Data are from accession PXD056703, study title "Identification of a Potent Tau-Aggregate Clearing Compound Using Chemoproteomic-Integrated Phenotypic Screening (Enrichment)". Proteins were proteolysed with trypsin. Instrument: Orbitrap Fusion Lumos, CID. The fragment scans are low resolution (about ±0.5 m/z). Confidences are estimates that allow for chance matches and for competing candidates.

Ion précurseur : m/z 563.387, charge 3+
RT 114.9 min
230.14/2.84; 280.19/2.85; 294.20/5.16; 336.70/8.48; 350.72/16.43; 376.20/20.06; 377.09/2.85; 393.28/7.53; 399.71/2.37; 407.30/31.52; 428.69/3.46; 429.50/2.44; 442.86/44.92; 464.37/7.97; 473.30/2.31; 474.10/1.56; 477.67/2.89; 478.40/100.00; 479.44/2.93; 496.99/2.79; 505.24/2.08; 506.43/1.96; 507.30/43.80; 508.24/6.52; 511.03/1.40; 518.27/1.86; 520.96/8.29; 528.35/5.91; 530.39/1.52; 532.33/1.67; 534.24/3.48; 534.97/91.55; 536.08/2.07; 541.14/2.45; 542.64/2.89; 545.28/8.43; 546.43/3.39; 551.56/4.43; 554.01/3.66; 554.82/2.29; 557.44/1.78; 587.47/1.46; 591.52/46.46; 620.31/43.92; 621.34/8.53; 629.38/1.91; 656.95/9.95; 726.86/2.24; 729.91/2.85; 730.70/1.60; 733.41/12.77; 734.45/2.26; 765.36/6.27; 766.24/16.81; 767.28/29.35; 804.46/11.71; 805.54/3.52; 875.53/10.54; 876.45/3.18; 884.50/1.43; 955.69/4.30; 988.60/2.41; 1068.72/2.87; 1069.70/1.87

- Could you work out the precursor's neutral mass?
  From (m/z − 1.00728) × 3 we get 1687.139 Da.

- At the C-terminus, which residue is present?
  Lysine (K).

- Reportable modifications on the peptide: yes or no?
  Yes. Modification(s): a TMT 6/10/11-plex tag on the N-terminus, a TMT 6/10/11-plex tag on K1 and a TMT 6/10/11-plex tag on K9.

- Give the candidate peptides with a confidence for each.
  [TMT6plex]-K[TMT6plex]ILAAIIMK[TMT6plex] - near certain, 99%

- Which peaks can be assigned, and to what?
  y1 = 376.20; y2 = 507.30; y3 = 620.31; y4 = 733.41; y5 = 804.46; y6 = 875.53; y7 = 988.60; y8^2 = 551.56; b1^2 = 294.20; b2^2 = 350.72; b3^2 = 407.30; b4 = 884.50; b4^2 = 442.86; b5 = 955.69; b5^2 = 478.40; b6 = 1068.72; b6^2 = 534.97; b7^2 = 591.52; b8^2 = 656.95; y1+i = 377.09; y2+i = 508.24; y3+i = 621.34; y4+i = 734.45; y5+i = 805.54; y6+i = 876.45; b6+i = 1069.70

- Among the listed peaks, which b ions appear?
  b1, b2, b3, b4, b5, b6, b7 and b8.

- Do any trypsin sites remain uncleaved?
  1 skipped, after K1.